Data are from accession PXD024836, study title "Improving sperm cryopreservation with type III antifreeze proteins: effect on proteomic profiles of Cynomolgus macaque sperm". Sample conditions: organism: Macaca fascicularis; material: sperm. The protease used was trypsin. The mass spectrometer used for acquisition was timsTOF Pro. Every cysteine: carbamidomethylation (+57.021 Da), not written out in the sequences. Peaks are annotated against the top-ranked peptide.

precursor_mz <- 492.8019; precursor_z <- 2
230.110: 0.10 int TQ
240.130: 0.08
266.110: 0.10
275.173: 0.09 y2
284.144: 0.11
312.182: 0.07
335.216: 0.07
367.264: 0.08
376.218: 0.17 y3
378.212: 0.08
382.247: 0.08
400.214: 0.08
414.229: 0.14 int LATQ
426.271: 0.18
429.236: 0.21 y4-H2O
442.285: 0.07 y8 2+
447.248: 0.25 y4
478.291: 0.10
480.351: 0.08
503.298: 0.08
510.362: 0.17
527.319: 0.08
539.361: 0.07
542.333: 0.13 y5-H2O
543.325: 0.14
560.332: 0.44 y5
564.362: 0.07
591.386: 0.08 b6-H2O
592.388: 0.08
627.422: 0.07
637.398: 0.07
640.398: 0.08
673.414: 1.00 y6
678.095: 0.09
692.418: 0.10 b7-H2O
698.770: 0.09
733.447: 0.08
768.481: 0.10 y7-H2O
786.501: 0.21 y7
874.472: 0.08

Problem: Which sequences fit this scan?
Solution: TPLILATQK
Reliability: confident
Not ruled out: none close

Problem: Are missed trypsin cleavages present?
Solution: No missed sites.

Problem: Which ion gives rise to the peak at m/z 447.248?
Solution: At m/z 447.248 the ion is y4, which denotes the last 4 residues (ATQK), charge 1+.